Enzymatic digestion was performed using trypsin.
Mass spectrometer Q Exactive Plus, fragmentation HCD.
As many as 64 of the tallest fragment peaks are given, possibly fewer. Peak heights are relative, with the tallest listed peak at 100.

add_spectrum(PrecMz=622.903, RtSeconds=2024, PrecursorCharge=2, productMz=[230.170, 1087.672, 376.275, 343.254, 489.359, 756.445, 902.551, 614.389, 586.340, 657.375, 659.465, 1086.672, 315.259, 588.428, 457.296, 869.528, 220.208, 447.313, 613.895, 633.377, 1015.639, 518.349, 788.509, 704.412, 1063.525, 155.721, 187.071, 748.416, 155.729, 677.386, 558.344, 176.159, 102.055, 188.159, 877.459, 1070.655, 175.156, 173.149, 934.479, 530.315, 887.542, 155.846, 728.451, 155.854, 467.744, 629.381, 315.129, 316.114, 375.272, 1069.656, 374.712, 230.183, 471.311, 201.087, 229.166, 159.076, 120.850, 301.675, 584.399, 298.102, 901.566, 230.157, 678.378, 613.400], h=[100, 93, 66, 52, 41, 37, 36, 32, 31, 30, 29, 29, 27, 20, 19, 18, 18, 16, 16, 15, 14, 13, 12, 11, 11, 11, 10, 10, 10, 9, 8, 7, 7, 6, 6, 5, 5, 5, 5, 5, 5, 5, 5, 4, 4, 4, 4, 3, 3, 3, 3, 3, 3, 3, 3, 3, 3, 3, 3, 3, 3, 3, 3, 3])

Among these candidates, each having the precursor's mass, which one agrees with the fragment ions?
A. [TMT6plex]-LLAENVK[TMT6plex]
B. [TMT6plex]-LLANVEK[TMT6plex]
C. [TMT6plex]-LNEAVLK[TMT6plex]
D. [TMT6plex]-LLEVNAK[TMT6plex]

Answer: C

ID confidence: secure
Fragment matches:
- y1+ +K[TMT6plex], 376.275
- y2+ +L, 489.359
- y3+ +V, 588.428
- y4+ +A, 659.465
- y5+ +E, 788.509
- y6+ +N, 902.551
- b1+ +[TMT6plex]-L, 343.254
- b2+ +N, 457.296
- b3+ +E, 586.340
- b4+ +A, 657.375
- b5+ +V, 756.445
- b6+ +L, 869.528
- a1+, 315.259
- a3+, 558.344
- a4+, 629.381
- a5+, 728.451
- precursor-H2O++, 613.895
- precursor-NH3++, 614.389
- int EA, 201.087
- int NEA, 315.129
- E immonium, 102.055
- intact tag, 230.170
Likely co-fragmented peptide: [TMT6plex]-NVSFAEGEVADAAK[TMT6plex], charge 3, m/z 622.67; its peaks: y2+ 447.313, y3+ 518.349, b3+ 530.315, y4+ 633.377, b4+ 677.386, y5+ 704.412, b5+ 748.416, b6+ 877.459, b7+ 934.479, b8+ 1063.525